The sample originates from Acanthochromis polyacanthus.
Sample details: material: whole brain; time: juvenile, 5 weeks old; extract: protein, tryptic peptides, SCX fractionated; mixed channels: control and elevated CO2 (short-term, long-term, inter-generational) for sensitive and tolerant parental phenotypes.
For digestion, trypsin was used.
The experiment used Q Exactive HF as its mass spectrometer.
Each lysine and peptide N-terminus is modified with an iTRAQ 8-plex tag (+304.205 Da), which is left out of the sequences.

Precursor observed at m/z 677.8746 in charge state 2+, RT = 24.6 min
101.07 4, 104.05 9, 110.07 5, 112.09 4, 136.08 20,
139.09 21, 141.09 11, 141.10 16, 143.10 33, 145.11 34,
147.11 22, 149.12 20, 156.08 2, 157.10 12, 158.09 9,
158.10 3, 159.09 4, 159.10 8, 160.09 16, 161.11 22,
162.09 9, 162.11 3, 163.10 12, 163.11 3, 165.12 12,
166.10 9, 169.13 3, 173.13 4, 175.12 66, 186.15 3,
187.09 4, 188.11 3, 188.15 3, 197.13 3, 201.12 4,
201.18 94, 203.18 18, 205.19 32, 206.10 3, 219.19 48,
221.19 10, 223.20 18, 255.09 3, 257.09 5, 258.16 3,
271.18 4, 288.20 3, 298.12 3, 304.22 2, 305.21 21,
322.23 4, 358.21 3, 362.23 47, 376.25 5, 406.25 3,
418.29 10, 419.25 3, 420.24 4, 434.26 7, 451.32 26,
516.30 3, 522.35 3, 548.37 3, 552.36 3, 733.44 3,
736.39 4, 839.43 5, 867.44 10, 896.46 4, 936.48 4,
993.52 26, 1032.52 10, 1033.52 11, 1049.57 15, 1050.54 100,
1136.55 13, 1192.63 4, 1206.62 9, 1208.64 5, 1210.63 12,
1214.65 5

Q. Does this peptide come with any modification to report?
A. No modification to report.

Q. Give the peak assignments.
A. 175.12 -> y1 +R | 288.20 -> y2 +I | 839.43 -> y7 | 896.46 -> y8 +G | 993.52 -> y9 +P | 362.23 -> b1 +G | 516.30 -> b3 +PG | 736.39 -> b5 +YG | 867.44 -> b6 +M | 158.09 -> y1-NH3 | 271.18 -> y2-NH3 | 358.21 -> y3-NH3 | 104.05 -> M immonium | 112.09 -> R-NH3 immonium | 136.08 -> Y immonium | 305.21 -> tag ion

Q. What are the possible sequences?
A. {"GPGYGMLSIR": "99%"}

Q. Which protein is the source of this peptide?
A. 2-oxoisovalerate dehydrogenase subunit alpha (A0A3Q1FVC0), residues 289 to 298.

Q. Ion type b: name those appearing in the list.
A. b1, b3, b5 and b6.

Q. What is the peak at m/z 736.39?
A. m/z 736.39: b5, the first 5 residues (GPGYG), charge 1+.